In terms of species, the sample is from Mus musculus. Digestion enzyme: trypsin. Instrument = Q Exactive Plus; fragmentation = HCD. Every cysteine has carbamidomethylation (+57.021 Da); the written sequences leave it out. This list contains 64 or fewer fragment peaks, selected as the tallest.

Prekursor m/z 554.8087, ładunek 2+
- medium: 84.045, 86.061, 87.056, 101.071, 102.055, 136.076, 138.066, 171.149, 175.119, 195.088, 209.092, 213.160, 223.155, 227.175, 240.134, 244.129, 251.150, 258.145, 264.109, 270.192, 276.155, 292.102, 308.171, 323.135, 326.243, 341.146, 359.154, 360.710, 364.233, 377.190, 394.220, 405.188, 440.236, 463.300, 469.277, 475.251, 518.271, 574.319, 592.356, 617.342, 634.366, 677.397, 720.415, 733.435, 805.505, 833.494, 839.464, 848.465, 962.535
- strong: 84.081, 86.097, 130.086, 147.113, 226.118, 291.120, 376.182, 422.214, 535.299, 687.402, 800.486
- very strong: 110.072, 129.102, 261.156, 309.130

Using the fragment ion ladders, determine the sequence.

The precursor at m/z 554.8087 with charge 2+ has a neutral mass of 1107.603 Da.

For the y series, read from the C-terminus and start from water plus a proton (19.018):
y1 147.113: +128.095 = K
y2 261.156: +114.043 = N
y3 376.182: +115.026 = D
y4 475.251: +99.069 = V
y5 574.319: +99.068 = V
y6 687.402: +113.083 = L/I
y7 800.486: +113.084 = L/I
Last y ion to MH+: 308.12 = unidentified residues

The b series is read from the N-terminus and starts from a proton (1.007):
b? 309.130: +308.123 = unidentified residues
b? 422.214: +113.084 = L/I
b? 535.299: +113.085 = L/I
b? 634.366: +99.067 = V
b? 733.435: +99.069 = V
b? 848.465: +115.030 = D
Delta (MH+ - H2O - last b): 242.13 = a gap, perhaps E + L/I, or K + N

That gives [gap 308.123]LLVVDNK; these steps do not settle the rest. Each L may be isoleucine.

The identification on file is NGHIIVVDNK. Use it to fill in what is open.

308.123: NGH, 308.123 by calculation
Calculated mass 1107.604 Da; observed 1107.603 Da.

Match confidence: 0.99
Assigned peaks:
- 84.081: K-NH3 immonium
- 86.097: L/I immonium
- 87.056: a1
- 110.072: H immonium
- 129.102: y1-H2O
- 130.086: y1-NH3
- 147.113: y1
- 195.088: int GH
- 213.160: int IV
- 223.155: int HI-CO
- 227.175: int II
- 244.129: y2-NH3
- 251.150: int HI
- 261.156: y2
- 291.120: b3-H2O
- 292.102: b3-NH3
- 308.171: int GHI
- 309.130: b3
- 326.243: int IIV
- 359.154: y3-NH3
- 364.233: int HII
- 376.182: y3
- 394.220: a4
- 405.188: b4-NH3
- 422.214: b4
- 463.300: int HIIV
- 469.277: y8²⁺
- 475.251: y4
- 518.271: b5-NH3
- 535.299: b5
- 574.319: y5
- 617.342: b6-NH3
- 634.366: b6
- 687.402: y6
- 733.435: b7
- 800.486: y7
- 848.465: b8